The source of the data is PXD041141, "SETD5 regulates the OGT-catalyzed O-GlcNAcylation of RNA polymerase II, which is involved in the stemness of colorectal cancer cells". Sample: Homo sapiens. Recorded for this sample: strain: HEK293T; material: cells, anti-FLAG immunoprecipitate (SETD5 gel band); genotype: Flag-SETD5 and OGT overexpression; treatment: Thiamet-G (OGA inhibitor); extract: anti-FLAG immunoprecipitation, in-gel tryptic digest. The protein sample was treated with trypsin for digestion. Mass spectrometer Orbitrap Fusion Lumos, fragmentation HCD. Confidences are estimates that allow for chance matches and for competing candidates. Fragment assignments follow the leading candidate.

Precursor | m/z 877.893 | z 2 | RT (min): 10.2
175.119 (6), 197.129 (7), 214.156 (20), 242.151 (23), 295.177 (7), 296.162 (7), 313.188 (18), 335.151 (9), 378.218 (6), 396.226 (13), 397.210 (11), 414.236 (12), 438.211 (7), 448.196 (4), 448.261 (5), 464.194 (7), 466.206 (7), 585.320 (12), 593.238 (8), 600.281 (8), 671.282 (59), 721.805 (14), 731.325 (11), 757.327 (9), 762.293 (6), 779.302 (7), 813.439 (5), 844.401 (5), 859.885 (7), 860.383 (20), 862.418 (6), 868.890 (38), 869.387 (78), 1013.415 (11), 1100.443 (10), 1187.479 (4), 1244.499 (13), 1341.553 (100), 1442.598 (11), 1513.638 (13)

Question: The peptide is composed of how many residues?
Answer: Residues: 16.

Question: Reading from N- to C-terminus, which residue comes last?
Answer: Arginine, symbol R.

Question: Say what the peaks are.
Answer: y1 +R = 175.119, y2 +C[+57.0215] = 335.151, y3 +E = 464.194, y4 +E = 593.238, y6 +GE = 779.302, y8 +HP = 1013.415, y9 +S = 1100.443, y10 +S = 1187.479, y11 +G = 1244.499, y12 +P = 1341.553, y12++ = 671.282, y13 +T = 1442.598, y13++ = 721.805, y14 +A = 1513.638, y14++ = 757.327, b2 +QL = 242.151, b3 +A = 313.188, b4 +T = 414.236, b3-H2O = 295.177, b3-NH3 = 296.162, b4-H2O = 396.226, b4-NH3 = 397.210, a2 = 214.156, p-H2O++ = 868.890, p-NH3++ = 869.387, internal PGSSH = 466.206

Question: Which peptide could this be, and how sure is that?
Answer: QLATPGSSHPGEEEC[+57.0215]R
Estimated confidence: 0.99

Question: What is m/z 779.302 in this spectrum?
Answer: The identity of the m/z 779.302 peak is y6: the last 6 residues (GEEECR), charge 1+.

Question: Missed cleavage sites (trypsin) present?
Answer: None.